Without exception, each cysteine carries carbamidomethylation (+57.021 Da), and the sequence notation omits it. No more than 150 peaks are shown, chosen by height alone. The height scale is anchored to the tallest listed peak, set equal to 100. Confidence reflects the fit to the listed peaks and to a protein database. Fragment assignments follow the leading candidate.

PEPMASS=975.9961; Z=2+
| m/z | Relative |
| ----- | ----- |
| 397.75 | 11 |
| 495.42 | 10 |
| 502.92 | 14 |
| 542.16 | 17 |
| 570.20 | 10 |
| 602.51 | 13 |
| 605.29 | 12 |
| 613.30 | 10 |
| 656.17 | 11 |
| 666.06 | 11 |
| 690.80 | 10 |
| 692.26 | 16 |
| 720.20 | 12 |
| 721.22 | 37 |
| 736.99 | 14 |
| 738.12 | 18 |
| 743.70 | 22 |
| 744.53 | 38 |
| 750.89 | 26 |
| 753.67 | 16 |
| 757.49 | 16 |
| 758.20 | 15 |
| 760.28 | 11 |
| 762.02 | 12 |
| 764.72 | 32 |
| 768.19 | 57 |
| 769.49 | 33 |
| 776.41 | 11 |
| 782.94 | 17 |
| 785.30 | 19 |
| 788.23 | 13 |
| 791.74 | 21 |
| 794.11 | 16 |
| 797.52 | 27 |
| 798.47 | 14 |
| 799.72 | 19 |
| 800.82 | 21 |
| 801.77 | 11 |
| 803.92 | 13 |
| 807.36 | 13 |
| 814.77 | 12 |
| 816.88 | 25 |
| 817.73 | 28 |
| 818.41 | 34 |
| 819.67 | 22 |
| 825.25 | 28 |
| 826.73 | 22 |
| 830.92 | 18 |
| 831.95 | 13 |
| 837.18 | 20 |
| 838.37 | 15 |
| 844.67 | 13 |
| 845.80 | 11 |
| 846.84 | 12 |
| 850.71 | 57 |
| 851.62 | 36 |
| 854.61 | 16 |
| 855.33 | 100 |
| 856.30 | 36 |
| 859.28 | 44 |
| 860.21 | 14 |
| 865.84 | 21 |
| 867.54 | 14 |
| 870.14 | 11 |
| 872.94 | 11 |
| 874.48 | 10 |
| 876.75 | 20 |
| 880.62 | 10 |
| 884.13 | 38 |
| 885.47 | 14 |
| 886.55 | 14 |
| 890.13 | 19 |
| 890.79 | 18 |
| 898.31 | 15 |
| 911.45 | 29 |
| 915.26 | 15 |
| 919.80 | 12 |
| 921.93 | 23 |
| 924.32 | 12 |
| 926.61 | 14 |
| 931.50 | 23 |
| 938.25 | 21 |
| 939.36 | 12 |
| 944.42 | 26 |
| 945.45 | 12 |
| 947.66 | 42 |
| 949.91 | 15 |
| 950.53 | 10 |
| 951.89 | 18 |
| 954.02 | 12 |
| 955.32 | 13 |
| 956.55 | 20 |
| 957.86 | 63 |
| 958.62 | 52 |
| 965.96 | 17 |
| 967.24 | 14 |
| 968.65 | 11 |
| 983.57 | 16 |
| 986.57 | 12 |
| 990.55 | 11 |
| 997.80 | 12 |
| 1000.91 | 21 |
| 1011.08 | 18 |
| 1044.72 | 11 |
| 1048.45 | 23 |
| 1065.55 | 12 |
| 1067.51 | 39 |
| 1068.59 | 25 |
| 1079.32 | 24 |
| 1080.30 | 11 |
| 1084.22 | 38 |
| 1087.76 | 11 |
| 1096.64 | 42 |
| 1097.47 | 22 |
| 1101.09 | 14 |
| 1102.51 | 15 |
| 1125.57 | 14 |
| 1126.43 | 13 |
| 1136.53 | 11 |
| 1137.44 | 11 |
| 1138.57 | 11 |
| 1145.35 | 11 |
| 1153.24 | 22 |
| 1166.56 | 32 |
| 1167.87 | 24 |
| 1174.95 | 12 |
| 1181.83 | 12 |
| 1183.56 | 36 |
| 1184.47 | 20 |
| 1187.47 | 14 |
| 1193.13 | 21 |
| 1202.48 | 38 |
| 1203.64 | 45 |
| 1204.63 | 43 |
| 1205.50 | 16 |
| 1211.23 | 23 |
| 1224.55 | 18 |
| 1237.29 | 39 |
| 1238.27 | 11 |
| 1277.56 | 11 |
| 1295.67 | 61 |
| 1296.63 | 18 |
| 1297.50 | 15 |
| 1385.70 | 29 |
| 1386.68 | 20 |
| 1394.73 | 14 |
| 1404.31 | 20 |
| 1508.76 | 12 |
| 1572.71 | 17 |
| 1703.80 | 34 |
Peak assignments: 542.16 y4, 768.19 y6, 785.30 b7, 855.33 y7, 856.30 y7 isotope, 967.24 p-H2O++, 983.57 b9, 1067.51 y9, 1068.59 y9 isotope, 1096.64 b10, 1097.47 b10 isotope, 1166.56 y10, 1183.56 b11, 1184.47 b11 isotope, 1277.56 y11-H2O, 1295.67 y11, 1296.63 y11 isotope, 1394.73 y12, 1508.76 y13, 1572.71 b14, 1703.80 b15
Plausible peptides:
1. KGEQNVEVVISPEYMTK	confident
Precursor error: +0.4 ppm
Explained intensity: 21%
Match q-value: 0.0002
From protein: Uncharacterized protein (CHLRE_03g182600v5, A8JH69)
Organism: Chlamydomonas reinhardtii
Precursor neutral mass: 1949.978 Da
Residues whose order the peaks leave open: K1-Q4, P12-E13, T16-K17

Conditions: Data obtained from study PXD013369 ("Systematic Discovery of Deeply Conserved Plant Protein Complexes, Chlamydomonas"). Sample source (organism): Chlamydomonas reinhardtii. Enzyme used for proteolysis: trypsin. MS2 resolution: low (0.5 m/z tolerance).